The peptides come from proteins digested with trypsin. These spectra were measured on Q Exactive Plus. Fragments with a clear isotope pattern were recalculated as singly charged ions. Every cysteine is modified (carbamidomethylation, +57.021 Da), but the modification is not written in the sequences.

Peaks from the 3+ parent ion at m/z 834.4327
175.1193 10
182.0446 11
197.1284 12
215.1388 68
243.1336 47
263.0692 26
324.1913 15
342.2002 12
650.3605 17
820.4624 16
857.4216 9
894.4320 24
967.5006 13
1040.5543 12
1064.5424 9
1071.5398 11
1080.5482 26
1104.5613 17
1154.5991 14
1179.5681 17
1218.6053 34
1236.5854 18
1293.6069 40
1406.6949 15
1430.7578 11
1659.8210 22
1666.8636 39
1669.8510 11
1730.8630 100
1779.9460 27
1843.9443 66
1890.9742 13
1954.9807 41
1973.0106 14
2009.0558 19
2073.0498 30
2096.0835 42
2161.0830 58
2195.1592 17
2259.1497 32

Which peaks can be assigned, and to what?
175.1193 y1
215.1388 a2
243.1336 b2
324.1913 b3-H2O
342.2002 b3
650.3605 y5
820.4624 y7
857.4216 y15-NH3(2+)
967.5006 y8
1071.5398 b10
1080.5482 y19(2+)
1104.5613 y9
1154.5991 y10-CH4SO
1218.6053 y10
1430.7578 y12
1659.8210 y14
1666.8636 y15-CH4SO
1730.8630 y15
1779.9460 y16-CH4SO
1843.9443 y16
1954.9807 y17-NH3
2009.0558 y18-CH4SO
2073.0498 y18
2096.0835 y19-CH4SO
2195.1592 y20-CH4SO
2259.1497 y20

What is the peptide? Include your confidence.
EIVSTQIANDLVNHM(ox)GITFVQR - 99%

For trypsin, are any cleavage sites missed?
No missed sites.